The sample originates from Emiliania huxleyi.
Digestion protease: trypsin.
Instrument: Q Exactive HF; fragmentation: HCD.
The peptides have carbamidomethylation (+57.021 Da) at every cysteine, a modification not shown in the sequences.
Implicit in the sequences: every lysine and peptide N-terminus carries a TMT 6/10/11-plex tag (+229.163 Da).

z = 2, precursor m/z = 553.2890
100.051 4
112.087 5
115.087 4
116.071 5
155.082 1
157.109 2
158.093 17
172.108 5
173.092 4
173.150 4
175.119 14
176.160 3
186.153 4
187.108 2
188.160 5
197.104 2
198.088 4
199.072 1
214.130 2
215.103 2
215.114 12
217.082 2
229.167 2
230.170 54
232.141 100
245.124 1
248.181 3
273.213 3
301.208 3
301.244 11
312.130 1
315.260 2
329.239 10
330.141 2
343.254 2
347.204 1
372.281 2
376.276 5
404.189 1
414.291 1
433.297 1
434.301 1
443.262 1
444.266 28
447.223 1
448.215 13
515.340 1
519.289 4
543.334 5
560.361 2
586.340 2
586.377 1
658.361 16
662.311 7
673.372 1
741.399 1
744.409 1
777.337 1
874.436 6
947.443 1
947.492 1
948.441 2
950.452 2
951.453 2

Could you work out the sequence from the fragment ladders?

The 2+ precursor ion, m/z 553.2890, has neutral mass 1104.563 Da.

With water plus a proton (19.018) as the starting point, the y ladder from the C-terminus reads:
y1 175.119: +156.101 = R
y2 232.141: +57.022 = G
y4 448.215: +216.074 = a gap that may be D + T, or E + S (this step gives no order)
y6 662.311: +214.096 = a gap that may be D + V (this step gives no order)
y7 777.337: +115.026 = D
Whole peptide (MH+) minus the last y ion: 328.23 = V with the terminal +229.16

From a start of one proton (1.007), the b ions read from the N-terminal end:
b1 329.239: +328.232 = V with the terminal +229.16
b2 444.266: +115.027 = D
b3 543.334: +99.068 = V
b4 658.361: +115.027 = D
b6 874.436: +216.075 = a gap that may be D + T, or E + S (this step gives no order)
Going from the last b ion to the whole peptide (MH+ minus water): 213.12 = a gap that may be G + R, or N + V (this step gives no order)

So far the sequence reads VDVD[216.075 Da]GR, with masses in place of the unread parts.

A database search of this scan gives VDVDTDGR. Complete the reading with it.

TD accounts for the 216.075 gap (calc. 216.075).
Calculated mass 1104.561 Da; observed 1104.563 Da.

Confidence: very strong
Fragment assignments: 175.119 is y_1; 232.141 is y_2; 448.215 is y_4; 662.311 is y_6; 777.337 is y_7; 329.239 is b_1; 444.266 is b_2; 543.334 is b_3; 658.361 is b_4; 874.436 is b_6; 157.109 is y_1-H2O; 158.093 is y_1-NH3; 214.130 is y_2-H2O; 215.114 is y_2-NH3; 330.141 is y_3-NH3; 741.399 is b_5-H2O; 301.244 is a_1; 515.340 is a_3; 187.108 is int(DV-CO); 199.072 is int(DT-H2O); 215.103 is int(DV); 217.082 is int(DT); 112.087 is immonium R-NH3; 230.170 is tag ion
Probably mixed in: LAGDSAVSR (2+, m/z 552.82): 414.291 is b_2; 519.289 is y_5; 586.340 is b_4; 673.372 is b_5; 744.409 is b_6